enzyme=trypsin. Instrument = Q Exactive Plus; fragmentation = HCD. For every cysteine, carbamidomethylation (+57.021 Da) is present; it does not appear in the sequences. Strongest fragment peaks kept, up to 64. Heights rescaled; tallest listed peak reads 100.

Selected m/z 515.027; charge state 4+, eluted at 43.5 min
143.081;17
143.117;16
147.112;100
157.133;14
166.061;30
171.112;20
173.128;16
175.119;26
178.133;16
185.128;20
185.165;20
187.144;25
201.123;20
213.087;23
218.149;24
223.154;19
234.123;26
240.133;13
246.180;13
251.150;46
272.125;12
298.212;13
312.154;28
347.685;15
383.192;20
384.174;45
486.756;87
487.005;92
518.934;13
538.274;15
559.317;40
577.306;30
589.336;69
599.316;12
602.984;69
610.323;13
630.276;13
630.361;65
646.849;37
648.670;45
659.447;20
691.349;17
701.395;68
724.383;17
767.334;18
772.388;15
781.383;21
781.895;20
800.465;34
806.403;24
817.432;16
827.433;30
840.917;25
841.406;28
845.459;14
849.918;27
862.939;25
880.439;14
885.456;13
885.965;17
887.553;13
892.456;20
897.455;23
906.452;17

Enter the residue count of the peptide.
Peptide length = 19 residues.

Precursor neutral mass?
2056.079 Da, the result of (m/z minus 1.00728) times 4.

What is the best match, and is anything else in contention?
LHDRATADAVRIQYGGSVK
How sure: confident

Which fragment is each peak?
y1 147.112 | a2 223.154 | y2 246.180 | b2 251.150 | b6 2+ 347.685 | y18 4+ 486.756 | y18 4+ M+1 487.005 | y11 2+ 589.336 | y17 3+ 602.984 | y6 610.323 | y12 2+ 646.849 | y18 3+ 648.670 | b13 2+ 724.383 | b16 2+ 862.939 | b17-H2O 2+ 897.455 | b17 2+ 906.452